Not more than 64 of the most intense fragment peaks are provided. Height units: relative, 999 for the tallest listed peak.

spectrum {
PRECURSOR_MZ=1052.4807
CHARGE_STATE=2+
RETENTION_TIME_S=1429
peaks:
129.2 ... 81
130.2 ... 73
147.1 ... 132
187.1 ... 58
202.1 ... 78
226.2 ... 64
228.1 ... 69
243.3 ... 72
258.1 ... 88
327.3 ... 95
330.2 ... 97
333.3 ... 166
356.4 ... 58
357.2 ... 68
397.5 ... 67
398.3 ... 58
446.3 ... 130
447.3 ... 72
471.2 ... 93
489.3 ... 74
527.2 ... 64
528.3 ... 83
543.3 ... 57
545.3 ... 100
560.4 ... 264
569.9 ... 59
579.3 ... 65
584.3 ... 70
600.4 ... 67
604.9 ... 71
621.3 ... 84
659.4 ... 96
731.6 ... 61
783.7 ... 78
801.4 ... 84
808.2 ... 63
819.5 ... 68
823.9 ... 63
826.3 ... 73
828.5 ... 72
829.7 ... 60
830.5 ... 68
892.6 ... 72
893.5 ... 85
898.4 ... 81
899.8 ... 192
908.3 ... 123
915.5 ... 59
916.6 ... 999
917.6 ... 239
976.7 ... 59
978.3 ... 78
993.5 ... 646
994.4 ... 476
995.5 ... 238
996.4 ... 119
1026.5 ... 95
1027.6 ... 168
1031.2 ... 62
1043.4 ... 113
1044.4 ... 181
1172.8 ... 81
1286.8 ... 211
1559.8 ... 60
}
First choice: SNQNTC(cam)INQQPC(cam)VNLGEK (99%)
Error: -0.2 ppm; Bond coverage: 12 of 17; Protein match: DNA-directed RNA polymerase subunit beta (rpoB, P57146); Position in protein: 759-776; Neutral mass: 2102.947 Da; Residues the ladder does not order: S1-N2, N4-T5, C6-I7, G16-E17
Annotation:
916.6	y8+
560.4	y5+
917.6	y8+ iso1
1286.8	y11+
1027.6	y9-NH3+
333.3	y3+
147.1	y1+
446.3	y4+
545.3	b5+
330.2	b3+
659.4	y6+
1026.5	y9-H2O+
801.4	b7-NH3+ or y7-H2O+
528.3	b5-NH3+
1172.8	y10+
898.4	y8-H2O+
129.2	y1-H2O+
202.1	b2+
819.5	y7+
527.2	b5-H2O+
1559.8	y13+
915.5	b8-NH3+
543.3	y5-NH3+

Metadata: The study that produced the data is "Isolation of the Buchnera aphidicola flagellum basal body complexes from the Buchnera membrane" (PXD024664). The material is from Buchnera aphidicola str. APS (Acyrthosiphon pisum). Sample details: strain: APS (symbiont of Acyrthosiphon pisum); material: Buchnera cells isolated from pea aphids; host: Acyrthosiphon pisum line LSR1, 4th instar. Protease for the digest: trypsin. For these measurements the instrument was Orbitrap Fusion. MS2 resolution: low (0.5 m/z tolerance).